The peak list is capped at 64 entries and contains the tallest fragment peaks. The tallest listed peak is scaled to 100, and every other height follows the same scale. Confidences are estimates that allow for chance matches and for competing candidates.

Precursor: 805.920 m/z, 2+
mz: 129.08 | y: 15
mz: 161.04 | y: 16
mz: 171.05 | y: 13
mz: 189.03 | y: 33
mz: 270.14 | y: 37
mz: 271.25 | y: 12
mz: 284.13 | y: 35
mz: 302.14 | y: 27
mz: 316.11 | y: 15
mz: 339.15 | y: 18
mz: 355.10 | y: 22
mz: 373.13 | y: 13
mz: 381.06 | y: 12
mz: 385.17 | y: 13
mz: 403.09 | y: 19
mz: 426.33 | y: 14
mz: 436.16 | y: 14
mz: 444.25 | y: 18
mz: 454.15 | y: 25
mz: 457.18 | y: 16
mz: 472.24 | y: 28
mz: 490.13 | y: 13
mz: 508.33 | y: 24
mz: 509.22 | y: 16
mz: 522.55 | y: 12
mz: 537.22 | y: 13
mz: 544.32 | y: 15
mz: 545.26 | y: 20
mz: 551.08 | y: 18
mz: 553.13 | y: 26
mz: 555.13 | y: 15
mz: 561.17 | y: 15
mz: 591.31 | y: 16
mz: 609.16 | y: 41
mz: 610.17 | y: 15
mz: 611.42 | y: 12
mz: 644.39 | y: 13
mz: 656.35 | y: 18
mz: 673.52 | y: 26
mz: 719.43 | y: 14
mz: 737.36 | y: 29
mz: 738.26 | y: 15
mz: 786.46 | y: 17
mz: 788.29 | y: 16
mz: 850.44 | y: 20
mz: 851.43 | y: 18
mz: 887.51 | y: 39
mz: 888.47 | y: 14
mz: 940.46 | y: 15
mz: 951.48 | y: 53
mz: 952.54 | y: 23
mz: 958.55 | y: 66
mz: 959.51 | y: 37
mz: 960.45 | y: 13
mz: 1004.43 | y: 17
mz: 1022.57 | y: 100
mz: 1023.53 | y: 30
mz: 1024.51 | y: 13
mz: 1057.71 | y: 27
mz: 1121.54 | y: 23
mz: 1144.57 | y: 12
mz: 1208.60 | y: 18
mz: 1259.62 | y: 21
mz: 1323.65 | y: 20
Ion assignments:
- 508.33: y4
- 609.16: y5
- 737.36: y6
- 850.44: y7
- 951.48: y8
- 1022.57: y9
- 1121.54: y10
- 1208.60: y11
- 1323.65: y12
- 189.03: b2
- 403.09: b4
- 490.13: b5
- 129.08: y1-H2O
- 591.31: y5-H2O
- 171.05: b2-H2O
- 270.14: b3-H2O
- 385.17: b4-H2O
- 472.24: b5-H2O
- 161.04: a2
- 561.17: a6 or y10 2+
- 610.17: y5 iso1
- 738.26: y6 iso1
- 952.54: y8 iso1
- 1023.53: y9 iso1
Sequence: STVDSVATIQTM[Oxidation]LTK - secure
Mods: oxidation on M12
Elemental formula: C67H119N17O26S
Calculated monoisotopic mass: 1609.8233 Da
Cleavages seen: 10 of 14
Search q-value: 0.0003
Protein match: demethylphylloquinone reductase (LOC101263978, A0A3Q7FJ59)
Precursor neutral mass: 1609.825 Da
Stretches of unproven order: S1-T2, M12-K15

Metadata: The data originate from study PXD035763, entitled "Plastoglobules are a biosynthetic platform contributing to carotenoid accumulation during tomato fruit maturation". Material from Solanum lycopersicum was analysed. Experimental condition: strain: Micro-Tom; material: fruit plastoglobules. Enzymatic digestion was performed using trypsin. The instrument used was Orbitrap Exploris 480. Fragments were measured at unit resolution, so match them within 0.5 m/z.